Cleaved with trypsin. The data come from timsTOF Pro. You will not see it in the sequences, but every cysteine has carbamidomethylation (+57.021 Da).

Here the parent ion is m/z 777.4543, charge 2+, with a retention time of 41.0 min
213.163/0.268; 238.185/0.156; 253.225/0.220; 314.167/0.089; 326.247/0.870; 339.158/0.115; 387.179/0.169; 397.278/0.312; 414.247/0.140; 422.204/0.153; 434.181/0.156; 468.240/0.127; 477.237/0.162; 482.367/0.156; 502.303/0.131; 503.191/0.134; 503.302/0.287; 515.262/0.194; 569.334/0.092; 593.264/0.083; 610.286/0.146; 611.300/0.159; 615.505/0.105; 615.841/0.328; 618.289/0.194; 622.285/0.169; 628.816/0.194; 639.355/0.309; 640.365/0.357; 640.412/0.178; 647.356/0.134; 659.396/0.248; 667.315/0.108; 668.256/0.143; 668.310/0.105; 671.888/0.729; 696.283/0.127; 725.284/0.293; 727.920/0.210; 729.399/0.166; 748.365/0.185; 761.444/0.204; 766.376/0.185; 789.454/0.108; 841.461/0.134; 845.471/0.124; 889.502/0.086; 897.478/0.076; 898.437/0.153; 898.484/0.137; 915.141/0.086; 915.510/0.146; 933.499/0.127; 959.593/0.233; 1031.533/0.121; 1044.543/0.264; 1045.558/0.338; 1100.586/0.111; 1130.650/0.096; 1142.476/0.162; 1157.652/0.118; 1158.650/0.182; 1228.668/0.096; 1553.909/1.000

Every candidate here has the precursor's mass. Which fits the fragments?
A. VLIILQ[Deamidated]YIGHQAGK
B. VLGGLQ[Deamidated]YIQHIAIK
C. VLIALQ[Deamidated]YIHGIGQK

(C)
Matched b and y fragment ions: 5 for A, 4 for B and 11 for C.

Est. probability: 99%
Ions assigned: {"b2": 213.163, "b3": 326.247, "b4": 397.278, "int(ALQ[Deamidated]Y)": 477.237, "y5": 502.303, "y6": 639.355, "b12(2+)": 640.365, "y13(2+)": 727.920, "y8-NH3": 898.484, "y8": 915.510, "y9": 1044.543, "y10": 1157.652, "y11": 1228.668, "p": 1553.909}